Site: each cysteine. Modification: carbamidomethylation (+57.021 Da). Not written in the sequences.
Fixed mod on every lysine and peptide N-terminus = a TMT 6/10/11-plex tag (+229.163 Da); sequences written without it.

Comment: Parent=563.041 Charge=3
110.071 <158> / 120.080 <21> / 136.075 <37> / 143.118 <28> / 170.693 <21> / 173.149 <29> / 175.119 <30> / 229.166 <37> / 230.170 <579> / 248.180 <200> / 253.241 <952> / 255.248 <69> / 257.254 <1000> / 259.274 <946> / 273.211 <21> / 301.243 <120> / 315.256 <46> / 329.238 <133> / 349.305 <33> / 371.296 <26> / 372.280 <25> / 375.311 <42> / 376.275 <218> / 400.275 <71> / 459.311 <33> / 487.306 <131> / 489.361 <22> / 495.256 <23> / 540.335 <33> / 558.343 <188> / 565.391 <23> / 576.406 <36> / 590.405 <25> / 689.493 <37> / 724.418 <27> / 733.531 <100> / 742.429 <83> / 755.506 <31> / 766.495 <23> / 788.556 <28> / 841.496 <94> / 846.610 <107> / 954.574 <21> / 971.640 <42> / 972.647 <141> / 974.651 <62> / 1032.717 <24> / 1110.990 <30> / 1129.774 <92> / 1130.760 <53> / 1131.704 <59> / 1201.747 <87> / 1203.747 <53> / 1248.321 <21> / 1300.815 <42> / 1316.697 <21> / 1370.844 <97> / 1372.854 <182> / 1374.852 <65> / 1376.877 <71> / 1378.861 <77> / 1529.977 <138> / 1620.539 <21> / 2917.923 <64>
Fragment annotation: 230.170 -> intact tag, 301.243 -> a1, 329.238 -> b1, 372.280 -> a2, 376.275 -> y1, 400.275 -> b2, 459.311 -> a3, 487.306 -> b3, 540.335 -> b4-H2O, 558.343 -> b4, 565.391 -> y6^2+, 724.418 -> b6-H2O, 733.531 -> y2, 742.429 -> b6, 841.496 -> b7, 846.610 -> y3, 954.574 -> b8, 1032.717 -> y5, 1129.774 -> y6
Candidate: VASAPSVIKK (0.99)
PTMs: only the fixed ones
Theoretical neutral mass: 1686.1012 Da
Taxon: Mytilus galloprovincialis
Observed mass: 1686.101 Da
Order not shown by the fragments: none

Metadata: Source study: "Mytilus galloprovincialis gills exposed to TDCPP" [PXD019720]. This sample is of Mytilus galloprovincialis origin. Sample details: run type: fraction series; material: gills; mixed conditions: control, solvent control (acetone) and TDCPP 10 µg/L at 7 and 28 days; extract: high pH reversed-phase peptide fraction; fraction: fraction 8. Digestion protease: trypsin. Spectra from LTQ Orbitrap Elite.